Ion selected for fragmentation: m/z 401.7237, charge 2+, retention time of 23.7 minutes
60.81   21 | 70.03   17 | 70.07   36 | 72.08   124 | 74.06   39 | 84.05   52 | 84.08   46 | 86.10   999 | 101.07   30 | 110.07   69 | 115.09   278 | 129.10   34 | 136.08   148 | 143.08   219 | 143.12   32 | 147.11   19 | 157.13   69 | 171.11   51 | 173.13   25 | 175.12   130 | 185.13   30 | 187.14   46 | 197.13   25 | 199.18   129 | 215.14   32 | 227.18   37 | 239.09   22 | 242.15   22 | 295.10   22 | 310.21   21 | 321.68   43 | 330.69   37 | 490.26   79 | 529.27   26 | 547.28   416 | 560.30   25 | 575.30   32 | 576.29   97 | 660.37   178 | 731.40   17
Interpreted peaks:
- 175.12: y1 +R
- 490.26: y4 +SLD
- 547.28: y5 +G
- 660.37: y6 +L
- 330.69: y6²⁺
- 731.40: y7 +A
- 143.08: b2 +AA
- 529.27: y5-H2O
- 321.68: y6-H2O²⁺
- 115.09: a2
- 143.12: int LG-CO
- 157.13: int AL-CO
- 171.11: int LG
- 185.13: int AL
- 242.15: int ALG
- 86.10: immonium L/I
Possible peptides:
- AALGSLDR 0.99
PTMs: none; Calculated monoisotopic mass: 801.4345 Da; Bond coverage: 5 of 7; Protein match: Endoribonuclease L-PSP (Pden_2736, A1B5M6); Protein positions: 73-80; Organism: Paracoccus denitrificans; Precursor neutral mass: 801.433 Da

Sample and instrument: The specimen is from Paracoccus denitrificans SD1. The sample: material: cells. Proteolysis: trypsin. Spectra were recorded on Orbitrap Exploris 480 using HCD fragmentation.